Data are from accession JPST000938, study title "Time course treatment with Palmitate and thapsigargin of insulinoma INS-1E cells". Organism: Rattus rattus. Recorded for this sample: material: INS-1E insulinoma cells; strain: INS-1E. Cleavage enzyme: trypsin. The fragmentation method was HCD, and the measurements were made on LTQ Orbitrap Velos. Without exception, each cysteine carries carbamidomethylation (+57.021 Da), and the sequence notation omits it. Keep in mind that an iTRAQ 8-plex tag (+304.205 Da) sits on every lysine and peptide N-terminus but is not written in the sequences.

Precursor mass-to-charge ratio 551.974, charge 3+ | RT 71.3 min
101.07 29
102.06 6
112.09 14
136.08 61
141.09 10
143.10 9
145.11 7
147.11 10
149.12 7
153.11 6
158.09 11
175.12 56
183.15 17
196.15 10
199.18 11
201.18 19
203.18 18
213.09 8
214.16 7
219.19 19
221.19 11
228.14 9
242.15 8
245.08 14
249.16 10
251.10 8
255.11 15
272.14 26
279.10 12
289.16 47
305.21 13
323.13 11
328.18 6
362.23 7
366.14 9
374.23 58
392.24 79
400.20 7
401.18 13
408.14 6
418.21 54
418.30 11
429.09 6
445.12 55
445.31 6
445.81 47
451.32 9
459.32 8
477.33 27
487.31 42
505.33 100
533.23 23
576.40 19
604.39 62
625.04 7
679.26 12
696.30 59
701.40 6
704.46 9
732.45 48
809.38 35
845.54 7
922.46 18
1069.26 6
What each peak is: 175.12 -> y1 +R, 289.16 -> y2 +N, 418.21 -> y3 +E, 533.23 -> y4 +D, 696.30 -> y5 +Y, 809.38 -> y6 +I, 922.46 -> y7 +I, 392.24 -> b1 +S, 505.33 -> b2 +L, 604.39 -> b3 +V, 732.45 -> b4 +Q, 845.54 -> b5 +I, 158.09 -> y1-NH3, 272.14 -> y2-NH3, 400.20 -> y3-H2O, 401.18 -> y3-NH3, 679.26 -> y5-NH3, 487.31 -> b2-H2O, 477.33 -> a2, 576.40 -> a3, 704.46 -> a4, 214.16 -> int. QI-CO, 228.14 -> int. VQ, 242.15 -> int. QI, 245.08 -> int. DE, 251.10 -> int. YD-CO, 279.10 -> int. YD, 408.14 -> int. YDE, 101.07 -> imm. Q, 102.06 -> imm. E, 112.09 -> imm. R-NH3, 136.08 -> imm. Y, 305.21 -> cleaved tag
Candidate sequences:
#1 SLVQIIYDENR	0.65
#2 SIVQIIYDENR	0.35
I/L variants: identical fragment masses.